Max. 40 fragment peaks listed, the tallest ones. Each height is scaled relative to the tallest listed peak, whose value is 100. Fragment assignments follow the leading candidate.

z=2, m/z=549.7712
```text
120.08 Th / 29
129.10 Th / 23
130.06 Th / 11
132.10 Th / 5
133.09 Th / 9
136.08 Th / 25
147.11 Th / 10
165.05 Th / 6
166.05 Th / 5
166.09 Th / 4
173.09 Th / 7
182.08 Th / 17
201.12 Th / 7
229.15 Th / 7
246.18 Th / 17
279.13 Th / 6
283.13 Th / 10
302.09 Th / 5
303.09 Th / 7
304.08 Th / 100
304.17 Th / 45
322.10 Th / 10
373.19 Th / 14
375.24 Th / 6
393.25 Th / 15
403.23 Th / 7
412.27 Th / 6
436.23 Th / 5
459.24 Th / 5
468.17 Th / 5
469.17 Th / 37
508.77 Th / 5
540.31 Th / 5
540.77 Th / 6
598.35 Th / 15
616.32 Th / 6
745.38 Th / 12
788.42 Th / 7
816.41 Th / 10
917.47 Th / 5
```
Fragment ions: y1 = 182.08 | y2 = 283.13 | b4 = 412.27 | b5 = 598.35 | b6 = 745.38 | b6++ = 373.19 | b7 = 816.41 | b8 = 917.47 | b8++ = 459.24 | a7 = 788.42 | p-H2O++ = 540.77 | imm Y = 136.08
Match: RIAAWM[+15.9949]ATY (near certain)
Modified residues: oxidation on M6; Formula: C50H75N13O13S; Theoretical neutral mass: 1097.5328 Da; Explained intensity: 24%; Bond coverage: 5 of 8; Protein: Bcl-2-like protein 1 (BCL2L1, Q07817); Protein positions: 165-173; Species: Homo sapiens; Precursor neutral mass: 1097.528 Da

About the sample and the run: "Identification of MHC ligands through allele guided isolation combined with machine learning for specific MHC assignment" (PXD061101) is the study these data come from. Sample species: Homo sapiens. Sample conditions: strain: LP-1; material: cell line MHC class I immunopeptides; extract: sequential acetonitrile elution (mix). No protease was added before measurement. MS/MS on Q Exactive, fragmentation by HCD.